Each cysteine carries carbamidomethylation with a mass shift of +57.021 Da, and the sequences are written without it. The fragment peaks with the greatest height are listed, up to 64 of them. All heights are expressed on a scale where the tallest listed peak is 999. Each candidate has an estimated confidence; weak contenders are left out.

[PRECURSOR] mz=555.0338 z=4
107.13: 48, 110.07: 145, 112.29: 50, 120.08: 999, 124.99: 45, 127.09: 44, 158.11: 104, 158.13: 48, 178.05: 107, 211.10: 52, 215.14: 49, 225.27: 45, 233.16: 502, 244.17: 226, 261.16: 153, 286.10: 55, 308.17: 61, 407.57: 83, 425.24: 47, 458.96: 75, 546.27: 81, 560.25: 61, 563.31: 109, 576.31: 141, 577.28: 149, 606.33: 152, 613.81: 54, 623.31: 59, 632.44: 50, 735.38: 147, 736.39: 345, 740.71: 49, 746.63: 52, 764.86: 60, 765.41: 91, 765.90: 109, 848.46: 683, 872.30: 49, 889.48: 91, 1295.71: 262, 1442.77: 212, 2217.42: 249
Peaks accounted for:
- y(2), 244.17
- y(5), 576.31
- y(8), 889.48
- y(10)²⁺, 563.31
- y(12), 1295.71
- y(13), 1442.77
- y(14)²⁺, 765.41
- b(5), 560.25
- b(14)²⁺, 764.86
- internal-GIH, 308.17
- Imm-H, 110.07
- Imm-F, 120.08
Sequences that fit:
- KGVCDQSFGIHVAELANFPK | 0.90
Modifications: only the fixed ones
Elemental formula: C99H153N27O29S
Precursor error: +0.6 ppm
Backbone bonds with an ion: 9 of 19
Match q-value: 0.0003
From protein: DNA mismatch repair protein Msh2 (MSH2, P43246)
Precursor neutral mass: 2216.106 Da

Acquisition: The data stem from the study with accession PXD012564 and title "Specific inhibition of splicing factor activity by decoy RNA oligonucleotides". The biological material was derived from Homo sapiens. Recorded for this sample: strain: HEK293; material: nuclear extract; extract: biotinylated RNA oligonucleotide pull-down. Enzyme: trypsin. Spectrometer: Q Exactive. Multiply charged fragments may be listed at their singly charged m/z, since the data were charge-deconvoluted.